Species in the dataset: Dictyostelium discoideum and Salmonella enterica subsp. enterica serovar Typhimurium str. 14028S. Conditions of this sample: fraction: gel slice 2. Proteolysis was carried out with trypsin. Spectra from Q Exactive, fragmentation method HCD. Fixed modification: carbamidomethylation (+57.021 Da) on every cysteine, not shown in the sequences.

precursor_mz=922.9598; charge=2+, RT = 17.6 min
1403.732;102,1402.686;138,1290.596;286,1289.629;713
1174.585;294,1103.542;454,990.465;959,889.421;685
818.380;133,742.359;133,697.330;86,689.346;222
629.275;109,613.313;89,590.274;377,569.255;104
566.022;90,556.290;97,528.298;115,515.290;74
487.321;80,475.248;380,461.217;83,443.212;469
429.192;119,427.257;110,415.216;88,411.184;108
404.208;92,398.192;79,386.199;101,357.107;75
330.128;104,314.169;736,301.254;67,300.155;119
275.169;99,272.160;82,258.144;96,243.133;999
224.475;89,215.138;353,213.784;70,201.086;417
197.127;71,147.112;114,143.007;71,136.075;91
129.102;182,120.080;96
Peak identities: 243.133 b2 | 990.465 y9 | 314.169 b3 | 1289.629 y12 | 889.421 y8 | 443.212 b4 | 1103.542 y10 | 201.086 int EA | 475.248 y4 | 590.274 y5 | 215.138 a2 | 1174.585 y11 | 689.346 y6 | 129.102 y1-H2O | 1402.686 y13 | 818.380 y7 | 742.359 b7 | 429.192 int AEID | 300.155 int IDA | 528.298 a5 | 147.112 y1 | 330.128 int EAE | 386.199 y3-H2O | 275.169 y2 | 556.290 b5 | 258.144 y2-NH3 | 404.208 y3 | 415.216 a4
Peptide matches:
1. LEAEIDALTAQ[Deamidated]VDAEQK | secure
Matched intensity: 81%; Cleavages seen: 15 of 16; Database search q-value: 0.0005; Taxon: Dictyostelium discoideum